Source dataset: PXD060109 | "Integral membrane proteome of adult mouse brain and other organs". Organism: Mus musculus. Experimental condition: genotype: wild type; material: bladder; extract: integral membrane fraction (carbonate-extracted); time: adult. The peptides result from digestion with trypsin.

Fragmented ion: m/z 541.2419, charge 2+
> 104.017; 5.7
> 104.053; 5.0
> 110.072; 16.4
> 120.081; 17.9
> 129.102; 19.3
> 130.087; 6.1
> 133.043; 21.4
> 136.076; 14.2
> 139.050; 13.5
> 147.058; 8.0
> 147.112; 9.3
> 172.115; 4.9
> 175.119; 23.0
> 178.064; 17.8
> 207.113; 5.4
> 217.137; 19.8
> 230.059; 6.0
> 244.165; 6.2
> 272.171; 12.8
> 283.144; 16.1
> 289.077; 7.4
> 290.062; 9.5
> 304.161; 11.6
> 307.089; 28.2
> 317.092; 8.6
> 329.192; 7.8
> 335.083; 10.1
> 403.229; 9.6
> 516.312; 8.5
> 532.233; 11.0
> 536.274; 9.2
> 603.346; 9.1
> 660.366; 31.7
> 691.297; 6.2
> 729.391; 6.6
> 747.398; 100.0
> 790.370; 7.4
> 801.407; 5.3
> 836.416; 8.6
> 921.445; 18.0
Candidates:
#1 C[+57.0215]C[+71.0371]SGSLVER, probability 90%
Mods: carbamidomethylation on C1 and propionamide on C2; Chemical formula: C41H72N14O16S2; Error: +0.0 ppm; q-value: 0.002; Source protein: Albumin (Alb, P07724); Residues: 500-508; Taxon: Mus musculus; Neutral mass: 1080.469 Da
Peak identities:
a_1: 133.043
y_1: 175.119
y_2: 304.161
a_2: 307.089
b_2: 335.083
y_3: 403.229
y_4: 516.312
p-H2O^2: 532.233
y_5: 603.346
y_6: 660.366
y_7-H2O: 729.391
y_7: 747.398
y_8: 921.445